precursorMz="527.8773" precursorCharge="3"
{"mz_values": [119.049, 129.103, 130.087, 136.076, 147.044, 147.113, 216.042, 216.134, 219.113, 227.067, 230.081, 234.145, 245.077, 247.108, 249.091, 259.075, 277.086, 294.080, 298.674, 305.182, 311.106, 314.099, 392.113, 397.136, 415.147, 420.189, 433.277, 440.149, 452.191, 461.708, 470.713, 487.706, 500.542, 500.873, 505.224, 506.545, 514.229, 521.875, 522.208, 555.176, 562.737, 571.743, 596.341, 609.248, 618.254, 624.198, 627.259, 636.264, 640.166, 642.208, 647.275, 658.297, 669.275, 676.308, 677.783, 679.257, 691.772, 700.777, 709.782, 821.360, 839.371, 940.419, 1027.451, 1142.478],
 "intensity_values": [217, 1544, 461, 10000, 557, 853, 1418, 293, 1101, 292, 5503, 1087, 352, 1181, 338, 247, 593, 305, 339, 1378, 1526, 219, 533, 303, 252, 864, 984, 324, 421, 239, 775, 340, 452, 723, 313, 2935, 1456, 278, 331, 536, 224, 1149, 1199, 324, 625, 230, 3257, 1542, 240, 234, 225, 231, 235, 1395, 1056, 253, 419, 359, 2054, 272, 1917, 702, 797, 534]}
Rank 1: YM(+15.99)EDSTY(+79.97)YKASK, uncertain, 50%; or YM(+15.99)EDSTYY(+79.97)KASK, uncertain, 50%
The peaks do not settle the modification site.
Neutral mass: 1580.610 Da
Interpreted peaks for the first candidate:
y1-H2O: 129.103
y1-NH3: 130.087
imm Y: 136.076
y1: 147.113
imm Y(ph): 216.042
y2-H2O: 216.134
internal-ED-H2O: 227.067
y2: 234.145
internal-ED: 245.077
b2-CH4SO: 247.108
internal-M(+15.99)E-CO: 249.091
internal-M(+15.99)E-H2O: 259.075
internal-M(+15.99)E: 277.086
y5²⁺: 298.674
y3: 305.182
b2: 311.106
internal-M(+15.99)ED: 392.113
y6²⁺: 420.189
y4: 433.277
b3: 440.149
y7-H2O²⁺: 461.708
y7²⁺: 470.713
y8-H2O²⁺: 505.224
precursor-CH4SO³⁺: 506.545
y8²⁺: 514.229
precursor-H2O³⁺: 521.875
precursor-NH3³⁺: 522.208
b4: 555.176
y9-H2O²⁺: 562.737
y9²⁺: 571.743
y5: 596.341
b5-H2O: 624.198
y10-H2O²⁺: 627.259
y10²⁺: 636.264
b5: 642.208
y11-CH4SO²⁺: 677.783
b6-CH4SO: 679.257
y11-H2O²⁺: 700.777
y11²⁺: 709.782
y6-H2O: 821.360
y6: 839.371
y7: 940.419
y8: 1027.451
y9: 1142.478

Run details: Reanalysis of public phosphoproteomics data to estimate false localisation rate of phosphosites using a non-modifiable decoy amino acid (alanine, leucine, glycine, glutamate, aspartate, proline). These runs are a synthetic phosphopeptide library dataset with known phosphosites, used as an answer key to compare decoy-based, model-based and answer-key FLR estimates across search pipelines. Conditions of this sample: run type: standard; material: synthetic phosphopeptide library; library pool: 1. Source: synthetic peptides.